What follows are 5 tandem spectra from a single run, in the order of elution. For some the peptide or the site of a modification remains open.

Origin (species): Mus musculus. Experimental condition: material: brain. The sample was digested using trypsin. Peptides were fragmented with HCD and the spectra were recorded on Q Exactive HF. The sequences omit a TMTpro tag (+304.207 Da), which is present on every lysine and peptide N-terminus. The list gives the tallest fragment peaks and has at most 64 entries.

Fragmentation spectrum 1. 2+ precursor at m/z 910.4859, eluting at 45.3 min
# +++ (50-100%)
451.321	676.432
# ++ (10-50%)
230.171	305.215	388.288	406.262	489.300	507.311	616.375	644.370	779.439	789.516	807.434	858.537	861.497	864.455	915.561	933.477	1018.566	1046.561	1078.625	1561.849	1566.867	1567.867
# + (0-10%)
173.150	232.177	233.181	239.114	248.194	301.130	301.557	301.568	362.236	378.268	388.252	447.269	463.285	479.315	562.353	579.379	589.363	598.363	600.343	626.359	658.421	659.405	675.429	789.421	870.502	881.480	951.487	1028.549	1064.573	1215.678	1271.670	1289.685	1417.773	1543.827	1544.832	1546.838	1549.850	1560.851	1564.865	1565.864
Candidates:
#1 TTHYGS(ph)LPQK (near certain, 99%)
Protein match: Myelin basic protein (Mbp, P04370)
Fragment matches: 451.321 y(1) +K, 579.379 y(2) +Q, 676.432 y(3) +P, 789.516 y(4) +L, 406.262 b(1) +T, 507.311 b(2) +T, 644.370 b(3) +H, 807.434 b(4) +Y, 864.455 b(5) +G, 562.353 y(2)-NH3, 658.421 y(3)-H2O, 659.405 y(3)-NH3, 858.537 y(5)-H3PO4, 915.561 y(6)-H3PO4, 1078.625 y(7)-H3PO4, 1215.678 y(8)-H3PO4, 489.300 b(2)-H2O, 626.359 b(3)-H2O, 789.421 b(4)-H2O, 933.477 b(6)-H3PO4, 1046.561 b(7)-H3PO4, 1271.670 b(9)-H3PO4, 378.268 a(1), 479.315 a(2), 616.375 a(3), 779.439 a(4), 861.497 precursor-H3PO4²⁺, 239.114 int(TH), 301.130 int(HY), 305.215 cleaved tag

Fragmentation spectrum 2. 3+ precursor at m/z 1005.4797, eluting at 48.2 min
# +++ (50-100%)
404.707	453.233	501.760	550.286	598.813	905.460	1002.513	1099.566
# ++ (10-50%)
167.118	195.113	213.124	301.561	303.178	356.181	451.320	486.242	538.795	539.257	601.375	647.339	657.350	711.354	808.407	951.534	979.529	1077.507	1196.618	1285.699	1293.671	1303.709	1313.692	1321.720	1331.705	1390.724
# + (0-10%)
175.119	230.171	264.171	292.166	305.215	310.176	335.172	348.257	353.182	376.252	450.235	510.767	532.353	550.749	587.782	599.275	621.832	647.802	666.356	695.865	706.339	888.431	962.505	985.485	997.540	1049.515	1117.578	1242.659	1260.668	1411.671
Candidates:
#1 ARS(ph)SYGAPPSAPPPPPPPPPQGGS(ph)QR (likely, 65%)
#2 ARSS(ph)YGAPPSAPPPPPPPPPQGGS(ph)QR (long shot, 30%)
Same sequence; the site is what is uncertain.
Protein match: Transmembrane protein 121B (Tmem121b, Q99MX7)
Fragment matches under the best match: 175.119 y(1) +R, 303.178 y(2) +Q, 550.749 y(10)²⁺, 599.275 y(11)²⁺ +P, 647.802 y(12)²⁺ +P, 376.252 b(1) +A, 532.353 b(2) +R, 1077.507 b(7), 539.257 b(7)²⁺, 587.782 b(8)²⁺ +P, 486.242 y(5)-H3PO4, 711.354 y(7)-H3PO4, 356.181 y(7)-H3PO4²⁺, 808.407 y(8)-H3PO4, 404.707 y(8)-H3PO4²⁺, 905.460 y(9)-H3PO4, 453.233 y(9)-H3PO4²⁺, 1002.513 y(10)-H3PO4, 501.760 y(10)-H3PO4²⁺, 1099.566 y(11)-H3PO4, 550.286 y(11)-H3PO4²⁺, 1196.618 y(12)-H3PO4, 598.813 y(12)-H3PO4²⁺, 1293.671 y(13)-H3PO4, 647.339 y(13)-H3PO4²⁺, 1390.724 y(14)-H3PO4, 695.865 y(14)-H3PO4²⁺, 601.375 b(3)-H3PO4, 979.529 b(7)-H3PO4, 538.795 b(8)-H3PO4²⁺, 1260.668 b(10)-H3PO4, 1331.705 b(11)-H3PO4, 1411.671 b(11)-H2O, 666.356 b(11)-H3PO4²⁺, 706.339 b(11)-H2O²⁺, 348.257 a(1), 1049.515 a(7), 167.118 int(PP-CO), 195.113 int(PP), 292.166 int(PPP), 353.182 int(APPS), 450.235 int(PPSAP), 305.215 cleaved tag

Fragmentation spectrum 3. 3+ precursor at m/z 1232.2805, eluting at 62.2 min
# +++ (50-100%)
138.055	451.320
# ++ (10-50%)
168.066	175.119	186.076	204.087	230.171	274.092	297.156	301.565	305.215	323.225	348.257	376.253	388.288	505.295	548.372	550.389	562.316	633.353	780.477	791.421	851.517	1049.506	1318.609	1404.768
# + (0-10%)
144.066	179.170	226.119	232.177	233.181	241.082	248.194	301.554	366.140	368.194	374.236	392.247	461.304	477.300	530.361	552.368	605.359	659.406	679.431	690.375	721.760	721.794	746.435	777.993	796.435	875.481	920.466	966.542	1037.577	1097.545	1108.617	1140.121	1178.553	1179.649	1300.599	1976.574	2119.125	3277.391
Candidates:
#1 AEGAGTEEEGT(ph)PKESEPQAAADATEVK (near certain, 98%)
Protein match: Brain acid soluble protein 1 (Basp1, Q91XV3)
Fragment matches: 451.320 y(1) +K, 550.389 y(2) +V, 679.431 y(3) +E, 780.477 y(4) +T, 851.517 y(5) +A, 966.542 y(6) +D, 1037.577 y(7) +A, 1108.617 y(8) +A, 1179.649 y(9) +A, 1404.768 y(11) +PQ, 1140.121 y(16)²⁺, 376.253 b(1) +A, 505.295 b(2) +E, 562.316 b(3) +G, 633.353 b(4) +A, 690.375 b(5) +G, 791.421 b(6) +T, 920.466 b(7) +E, 1049.506 b(8) +E, 1178.553 b(9) +E, 1318.609 b(11)-H3PO4, 348.257 a(1), 477.300 a(2), 605.359 a(4), 226.119 int(PQ), 297.156 int(PQA), 368.194 int(PQAA), 530.361 int(PK), 659.406 int(PKE), 746.435 int(PKES), 875.481 int(PKESE), 305.215 cleaved tag

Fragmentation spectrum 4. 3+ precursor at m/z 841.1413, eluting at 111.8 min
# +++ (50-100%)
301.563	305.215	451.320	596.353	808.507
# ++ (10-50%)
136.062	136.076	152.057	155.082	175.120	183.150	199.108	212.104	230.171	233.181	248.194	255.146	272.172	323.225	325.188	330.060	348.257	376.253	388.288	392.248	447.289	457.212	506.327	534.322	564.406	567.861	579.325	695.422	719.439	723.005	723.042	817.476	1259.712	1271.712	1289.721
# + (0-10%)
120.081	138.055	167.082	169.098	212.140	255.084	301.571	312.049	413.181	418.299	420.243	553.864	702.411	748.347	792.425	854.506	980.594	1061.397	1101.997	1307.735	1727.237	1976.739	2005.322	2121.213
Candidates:
#1 AASPAKPSS(ph)LDLVPNLPR (toss-up, 60%)
#2 AASPAKPS(ph)SLDLVPNLPR (long shot, 35%)
Same sequence; the site is what is uncertain.
Protein match: Synaptopodin (Synpo, Q8CC35)
Fragment matches under the best match: 175.120 y(1) +R, 272.172 y(2) +P, 596.353 y(5) +PNL, 695.422 y(6) +V, 808.507 y(7) +L, 376.253 b(1) +A, 447.289 b(2) +A, 534.322 b(3) +S, 702.411 b(5) +PA, 567.861 b(6)²⁺ +K, 255.146 y(2)-NH3, 579.325 y(5)-NH3, 1289.721 y(12)-H3PO4, 348.257 a(1), 506.327 a(3), 325.188 int(PNL), 305.215 cleaved tag

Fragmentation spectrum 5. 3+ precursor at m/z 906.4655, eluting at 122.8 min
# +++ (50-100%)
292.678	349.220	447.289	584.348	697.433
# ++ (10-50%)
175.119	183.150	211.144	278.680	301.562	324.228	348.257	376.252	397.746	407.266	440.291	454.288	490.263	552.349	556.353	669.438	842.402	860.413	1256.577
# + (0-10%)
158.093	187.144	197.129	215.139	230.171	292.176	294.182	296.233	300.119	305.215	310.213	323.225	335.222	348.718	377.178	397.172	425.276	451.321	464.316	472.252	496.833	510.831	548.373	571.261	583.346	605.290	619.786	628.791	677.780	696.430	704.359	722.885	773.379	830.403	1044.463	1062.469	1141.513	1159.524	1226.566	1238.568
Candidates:
#1 AAHLPLLTIEPPSDSS(ph)VDLSDR (likely, 80%)
#2 AAHLPLLTIEPPSDS(ph)SVDLSDR (long shot, 20%)
Same sequence; the site is what is uncertain.
Protein match: IQ motif and SEC7 domain-containing protein 2 (Iqsec2, Q5DU25)
Fragment matches under the best match: 175.119 y(1) +R, 377.178 y(3) +SD, 490.263 y(4) +L, 605.290 y(5) +D, 704.359 y(6) +V, 677.780 y(12)²⁺, 376.252 b(1) +A, 447.289 b(2) +A, 584.348 b(3) +H, 292.678 b(3)²⁺, 697.433 b(4) +L, 349.220 b(4)²⁺, 397.746 b(5)²⁺ +P, 454.288 b(6)²⁺ +L, 510.831 b(7)²⁺ +L, 158.093 y(1)-NH3, 472.252 y(4)-H2O, 773.379 y(7)-H3PO4, 860.413 y(8)-H3PO4, 1062.469 y(10)-H3PO4, 1159.524 y(11)-H3PO4, 1256.577 y(12)-H3PO4, 628.791 y(12)-H3PO4²⁺, 552.349 b(8)-H2O²⁺, 348.257 a(1), 556.353 a(3), 669.438 a(4), 183.150 int(LP-CO), 187.144 int(LT-CO), 197.129 int(LT-H2O), 211.144 int(LP), 215.139 int(LT), 300.119 int(PSD), 324.228 int(LPL), 397.172 int(PPSD), 425.276 int(PLLT), 305.215 cleaved tag